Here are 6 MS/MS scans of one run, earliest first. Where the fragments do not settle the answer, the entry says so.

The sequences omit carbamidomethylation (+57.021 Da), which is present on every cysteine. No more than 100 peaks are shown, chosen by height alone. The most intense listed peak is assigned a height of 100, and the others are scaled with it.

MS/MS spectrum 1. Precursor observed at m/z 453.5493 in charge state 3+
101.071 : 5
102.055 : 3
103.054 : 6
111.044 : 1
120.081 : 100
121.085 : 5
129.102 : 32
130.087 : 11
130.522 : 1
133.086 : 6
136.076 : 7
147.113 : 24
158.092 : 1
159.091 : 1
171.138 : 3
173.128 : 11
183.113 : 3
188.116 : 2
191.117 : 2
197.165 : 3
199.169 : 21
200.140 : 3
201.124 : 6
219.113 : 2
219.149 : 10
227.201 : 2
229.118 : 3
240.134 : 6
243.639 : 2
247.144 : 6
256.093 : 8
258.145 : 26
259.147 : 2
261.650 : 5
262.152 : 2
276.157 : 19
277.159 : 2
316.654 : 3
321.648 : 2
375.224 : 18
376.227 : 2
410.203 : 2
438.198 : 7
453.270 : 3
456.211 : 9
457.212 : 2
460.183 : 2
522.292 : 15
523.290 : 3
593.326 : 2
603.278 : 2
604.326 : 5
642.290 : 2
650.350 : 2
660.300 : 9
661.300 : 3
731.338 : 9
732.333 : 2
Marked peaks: {"102.055": "immonium E", "120.081": "immonium F", "121.085": "immonium F iso1", "129.102": "y_1-H2O+", "130.087": "y_1-NH3+", "147.113": "y_1+", "188.116": "y_3++", "191.117": "FA-CO internal", "201.124": "VE-CO internal", "219.113": "FA internal", "219.149": "FV-CO internal", "229.118": "VE internal", "247.144": "FV internal", "258.145": "y_2-H2O+", "259.147": "y_2-H2O+ iso1", "261.650": "y_4++", "262.152": "y_4++ iso1", "276.157": "y_2+", "277.159": "y_2+ iso1", "375.224": "y_3+", "376.227": "y_3+ iso1", "522.292": "y_4+", "523.290": "y_4+ iso1", "593.326": "y_5+"}
Leading candidate: AVM[Oxidation]DDFAAFVEK [85%]
Backbone bonds with an ion: 5 of 11
Protein match: Albumin (ALB, P02768)

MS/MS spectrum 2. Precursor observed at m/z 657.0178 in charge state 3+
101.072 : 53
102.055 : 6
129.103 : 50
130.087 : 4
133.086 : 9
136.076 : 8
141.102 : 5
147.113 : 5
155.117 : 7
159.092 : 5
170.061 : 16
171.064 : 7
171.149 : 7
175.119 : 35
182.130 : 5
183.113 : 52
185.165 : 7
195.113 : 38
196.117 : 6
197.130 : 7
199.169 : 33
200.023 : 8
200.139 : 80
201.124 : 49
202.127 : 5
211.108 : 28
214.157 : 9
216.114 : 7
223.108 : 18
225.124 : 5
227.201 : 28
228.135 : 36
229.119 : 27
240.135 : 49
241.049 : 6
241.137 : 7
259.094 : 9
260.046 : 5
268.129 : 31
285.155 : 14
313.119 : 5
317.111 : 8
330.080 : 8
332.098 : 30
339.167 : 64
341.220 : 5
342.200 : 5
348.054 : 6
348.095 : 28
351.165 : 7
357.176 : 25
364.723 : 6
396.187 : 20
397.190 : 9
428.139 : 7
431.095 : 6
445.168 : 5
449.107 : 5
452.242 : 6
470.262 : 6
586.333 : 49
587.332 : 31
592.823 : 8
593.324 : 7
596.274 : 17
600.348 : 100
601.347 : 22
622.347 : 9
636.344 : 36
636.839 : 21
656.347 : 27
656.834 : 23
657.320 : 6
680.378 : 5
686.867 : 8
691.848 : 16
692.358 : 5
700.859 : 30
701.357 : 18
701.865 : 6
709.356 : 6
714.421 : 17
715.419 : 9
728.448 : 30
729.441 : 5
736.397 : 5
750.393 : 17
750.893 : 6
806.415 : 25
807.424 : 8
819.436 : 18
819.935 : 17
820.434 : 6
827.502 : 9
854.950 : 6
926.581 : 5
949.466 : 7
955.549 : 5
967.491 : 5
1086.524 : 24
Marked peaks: {"101.072": "immonium Q", "102.055": "a_1+", "175.119": "y_1+", "201.124": "a_2+", "202.127": "a_2+ iso1", "211.108": "b_2-H2O+", "229.119": "b_2+", "285.155": "y_6-NH3++", "339.167": "b_3-H2O+", "342.200": "ELV internal", "357.176": "b_3+", "586.333": "y_6+", "587.332": "y_6+ iso1", "692.358": "b_13++", "714.421": "y_7+", "715.419": "y_7+ iso1", "926.581": "y_9+"}
Leading candidate: EVQQVESGGELVKPGGSLR [85%]
Backbone bonds with an ion: 6 of 18
Protein match: Ig-like domain-containing protein (A0A8I3PWK4)

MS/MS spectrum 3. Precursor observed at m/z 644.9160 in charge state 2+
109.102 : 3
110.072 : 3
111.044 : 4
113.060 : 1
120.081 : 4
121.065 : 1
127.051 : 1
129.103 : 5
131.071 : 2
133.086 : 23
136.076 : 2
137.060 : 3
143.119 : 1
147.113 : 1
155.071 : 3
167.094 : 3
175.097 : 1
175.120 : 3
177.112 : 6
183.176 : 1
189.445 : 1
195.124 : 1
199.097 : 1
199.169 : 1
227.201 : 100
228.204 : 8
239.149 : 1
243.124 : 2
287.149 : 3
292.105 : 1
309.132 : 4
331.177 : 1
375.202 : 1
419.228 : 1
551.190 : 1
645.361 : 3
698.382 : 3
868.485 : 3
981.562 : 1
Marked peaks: no ion series assigned
Leading candidate: unassigned

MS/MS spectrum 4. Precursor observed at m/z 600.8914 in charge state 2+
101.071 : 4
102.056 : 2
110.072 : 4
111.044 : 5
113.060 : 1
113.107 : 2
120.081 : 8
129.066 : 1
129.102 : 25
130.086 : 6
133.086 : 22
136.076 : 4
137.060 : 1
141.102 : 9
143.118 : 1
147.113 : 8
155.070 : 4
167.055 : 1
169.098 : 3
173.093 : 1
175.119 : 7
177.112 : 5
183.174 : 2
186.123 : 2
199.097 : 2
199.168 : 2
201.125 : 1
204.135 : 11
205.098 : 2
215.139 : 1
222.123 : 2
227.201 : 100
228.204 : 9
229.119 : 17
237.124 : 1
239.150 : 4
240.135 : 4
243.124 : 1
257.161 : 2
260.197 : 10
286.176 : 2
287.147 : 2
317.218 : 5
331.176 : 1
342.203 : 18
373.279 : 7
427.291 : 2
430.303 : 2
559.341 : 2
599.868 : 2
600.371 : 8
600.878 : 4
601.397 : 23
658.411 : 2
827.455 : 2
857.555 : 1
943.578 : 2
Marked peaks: no ion series assigned
Leading candidate: unassigned

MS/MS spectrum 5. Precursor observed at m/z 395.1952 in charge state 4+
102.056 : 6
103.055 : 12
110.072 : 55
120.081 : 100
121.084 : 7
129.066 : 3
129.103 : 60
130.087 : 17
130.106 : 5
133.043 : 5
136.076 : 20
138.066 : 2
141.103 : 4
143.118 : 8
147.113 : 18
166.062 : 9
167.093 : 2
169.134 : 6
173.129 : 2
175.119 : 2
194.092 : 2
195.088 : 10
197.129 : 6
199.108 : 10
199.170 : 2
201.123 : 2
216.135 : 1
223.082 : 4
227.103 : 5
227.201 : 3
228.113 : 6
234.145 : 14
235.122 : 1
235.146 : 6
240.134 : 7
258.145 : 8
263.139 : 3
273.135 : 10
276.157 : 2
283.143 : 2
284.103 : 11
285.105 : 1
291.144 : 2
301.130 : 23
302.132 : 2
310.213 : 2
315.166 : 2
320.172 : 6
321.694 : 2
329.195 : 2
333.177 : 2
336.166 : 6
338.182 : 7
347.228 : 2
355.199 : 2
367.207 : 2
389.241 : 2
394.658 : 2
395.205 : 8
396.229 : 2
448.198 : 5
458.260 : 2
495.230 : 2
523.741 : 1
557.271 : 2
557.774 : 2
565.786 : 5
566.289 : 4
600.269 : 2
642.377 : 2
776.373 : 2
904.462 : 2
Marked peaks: {"102.056": "immonium E", "110.072": "immonium H", "120.081": "immonium F", "121.084": "immonium F iso1", "129.103": "y_1-H2O+", "130.087": "y_1-NH3+", "130.106": "y_1-H2O+ iso1", "136.076": "immonium Y", "147.113": "y_1+", "173.129": "LS-CO internal", "199.108": "PE-CO internal", "201.123": "LS internal", "216.135": "y_2-H2O+", "227.103": "PE internal", "234.145": "y_2+", "258.145": "y_5-NH3++", "273.135": "YH-CO internal", "283.143": "a_2+", "301.130": "YH internal", "302.132": "YH internal iso1", "315.166": "y_6-H2O++", "347.228": "y_3+", "355.199": "PEK internal", "448.198": "b_3+", "458.260": "y_4-NH3+", "523.741": "b_8++", "557.271": "y_10-NH3++", "557.774": "y_10-NH3++ iso1", "565.786": "y_10++", "566.289": "y_10++ iso1", "776.373": "y_7+", "904.462": "y_8+"}
Leading candidate: FYHPEKEDGQLSK [90%]
Backbone bonds with an ion: 7 of 12
Protein match: Complement C3 (C3, A0A8C0NYP3)

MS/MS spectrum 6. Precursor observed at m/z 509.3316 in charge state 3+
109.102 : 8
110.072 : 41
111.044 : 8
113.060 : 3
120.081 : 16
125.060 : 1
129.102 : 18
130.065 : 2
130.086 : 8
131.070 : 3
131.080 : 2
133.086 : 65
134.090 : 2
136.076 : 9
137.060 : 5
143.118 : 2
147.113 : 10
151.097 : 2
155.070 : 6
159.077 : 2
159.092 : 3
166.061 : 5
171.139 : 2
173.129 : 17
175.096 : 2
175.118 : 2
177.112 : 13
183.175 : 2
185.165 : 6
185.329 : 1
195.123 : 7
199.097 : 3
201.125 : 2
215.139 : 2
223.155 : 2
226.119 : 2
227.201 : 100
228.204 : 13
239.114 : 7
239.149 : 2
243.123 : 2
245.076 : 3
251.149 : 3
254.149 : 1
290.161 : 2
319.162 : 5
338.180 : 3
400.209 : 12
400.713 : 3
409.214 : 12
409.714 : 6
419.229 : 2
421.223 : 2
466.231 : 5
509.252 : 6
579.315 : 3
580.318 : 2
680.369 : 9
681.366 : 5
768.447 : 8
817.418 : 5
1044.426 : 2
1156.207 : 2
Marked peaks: no ion series assigned
Leading candidate: none found

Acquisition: The material is from Canis lupus familiaris. Protease: trypsin. What were the spectra measured on? Q Exactive.